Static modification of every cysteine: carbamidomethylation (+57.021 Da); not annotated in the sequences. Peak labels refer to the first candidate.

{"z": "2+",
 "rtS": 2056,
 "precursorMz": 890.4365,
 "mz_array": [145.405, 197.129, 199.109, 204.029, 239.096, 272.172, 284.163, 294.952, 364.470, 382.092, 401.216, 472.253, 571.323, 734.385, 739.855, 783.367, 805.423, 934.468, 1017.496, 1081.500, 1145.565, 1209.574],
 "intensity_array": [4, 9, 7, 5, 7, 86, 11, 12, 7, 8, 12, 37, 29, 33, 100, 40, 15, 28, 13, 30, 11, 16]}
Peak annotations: 272.172 = y2 | 401.216 = y3 | 472.253 = y4 | 571.323 = y5 | 734.385 = y6 | 805.423 = y7 | 934.468 = y8 | 1081.500 = y9 | 1209.574 = y10 | 739.855 = y13++ | 783.367 = y14++ | 1017.496 = y9-CH4SO | 1145.565 = y10-CH4SO | 197.129 = b2-H2O | 284.163 = b3-H2O | 199.109 = internal-PT
Candidates, best first: {"LTSPTAQM[Oxidation]EAYVAEPR": 0.99}
Modifications: oxidation on M8; Chemical formula: C76H122N20O27S; Theoretical neutral mass: 1778.8509 Da; Residues the ladder does not order: L1-T2, P4-A6, P15-R16

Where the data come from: Organism of origin: Homo sapiens. Fragmented using HCD.